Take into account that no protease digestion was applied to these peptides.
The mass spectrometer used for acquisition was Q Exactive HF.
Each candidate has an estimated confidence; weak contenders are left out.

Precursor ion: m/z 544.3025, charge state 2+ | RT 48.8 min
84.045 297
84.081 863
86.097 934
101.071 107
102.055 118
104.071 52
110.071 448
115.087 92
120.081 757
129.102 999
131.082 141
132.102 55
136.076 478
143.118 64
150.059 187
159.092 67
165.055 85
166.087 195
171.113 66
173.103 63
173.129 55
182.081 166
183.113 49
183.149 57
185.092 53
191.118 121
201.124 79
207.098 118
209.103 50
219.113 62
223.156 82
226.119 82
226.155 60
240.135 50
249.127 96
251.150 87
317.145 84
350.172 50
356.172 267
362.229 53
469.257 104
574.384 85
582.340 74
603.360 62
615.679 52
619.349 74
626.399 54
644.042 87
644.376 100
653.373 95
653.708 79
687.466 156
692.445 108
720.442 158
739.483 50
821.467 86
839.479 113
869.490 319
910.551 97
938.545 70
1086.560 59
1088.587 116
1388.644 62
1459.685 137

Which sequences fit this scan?
* FAHIIKEVM (very strong)

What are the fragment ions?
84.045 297 imm(E-H2O)
84.081 863 imm(K-NH3)
86.097 934 imm(L/I)
101.071 107 ?
102.055 118 imm(E)
104.071 52 ?
110.071 448 imm(H)
115.087 92 ?
120.081 757 imm(F)
129.102 999 ?
131.082 141 ?
132.102 55 ?
136.076 478 ?
143.118 64 ?
150.059 187 y1
159.092 67 ?
165.055 85 ?
166.087 195 ?
171.113 66 ?
173.103 63 ?
173.129 55 ?
182.081 166 ?
183.113 49 ?
183.149 57 ?
185.092 53 ?
191.118 121 a2
201.124 79 ?
207.098 118 ?
209.103 50 ?
219.113 62 b2
223.156 82 ?
226.119 82 ?
226.155 60 ?
240.135 50 ?
249.127 96 y2
251.150 87 ?
317.145 84 ?
350.172 50 ?
356.172 267 b3
362.229 53 ?
469.257 104 b4
574.384 85 ?
582.340 74 b5
603.360 62 ?
615.679 52 ?
619.349 74 y5
626.399 54 ?
644.042 87 ?
644.376 100 ?
653.373 95 ?
653.708 79 ?
687.466 156 ?
692.445 108 ?
720.442 158 ?
739.483 50 ?
821.467 86 b7-H2O
839.479 113 b7
869.490 319 y7
910.551 97 a8
938.545 70 b8
1086.560 59 ?
1088.587 116 ?
1388.644 62 ?
1459.685 137 ?

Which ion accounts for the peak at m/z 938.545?
Identity of m/z 938.545: b8 - the first 8 residues (FAHIIKEV), charge 1+.